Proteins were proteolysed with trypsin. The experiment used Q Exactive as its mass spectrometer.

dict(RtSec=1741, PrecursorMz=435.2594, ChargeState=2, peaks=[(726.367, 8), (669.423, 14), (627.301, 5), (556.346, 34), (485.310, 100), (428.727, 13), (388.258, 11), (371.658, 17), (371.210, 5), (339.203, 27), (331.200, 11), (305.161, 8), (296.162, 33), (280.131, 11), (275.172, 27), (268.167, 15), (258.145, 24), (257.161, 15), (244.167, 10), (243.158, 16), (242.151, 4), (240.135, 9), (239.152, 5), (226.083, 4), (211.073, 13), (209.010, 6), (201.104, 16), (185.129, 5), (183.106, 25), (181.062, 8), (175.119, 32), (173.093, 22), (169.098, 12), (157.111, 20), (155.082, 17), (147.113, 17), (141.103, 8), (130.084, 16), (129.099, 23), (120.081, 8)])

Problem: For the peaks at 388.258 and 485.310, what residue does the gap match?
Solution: The separation is 97.052, consistent with proline (P) at residue mass 97.053.

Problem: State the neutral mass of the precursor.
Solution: Subtract 1.00728 from the m/z and multiply the result by 2: 868.504 Da.

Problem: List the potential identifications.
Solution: EALAPLQK 0.99

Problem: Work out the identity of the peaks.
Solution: y1 +K (147.113), y2 +Q (275.172), y3 +L (388.258), y4 +P (485.310), y4++ (243.158), y5 +A (556.346), y6 +L (669.423), y1-NH3 (130.084), y2-H2O (257.161), y2-NH3 (258.145), b3-H2O (296.162), a2 (173.093), internal AP-CO (141.103), internal AP (169.098), internal AL (185.129), internal LQ (242.151), internal PLQ (339.203)

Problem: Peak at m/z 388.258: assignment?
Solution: m/z 388.258 is identified as y3, representing the last 3 residues (LQK), charge 1+.

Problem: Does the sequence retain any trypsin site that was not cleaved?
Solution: It has none.

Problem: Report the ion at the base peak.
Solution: Ion: y4. m/z: 485.310. Corresponds to the last 4 residues (PLQK), charge 1+.

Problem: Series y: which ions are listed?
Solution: y1, y2, y3, y4, y5 and y6.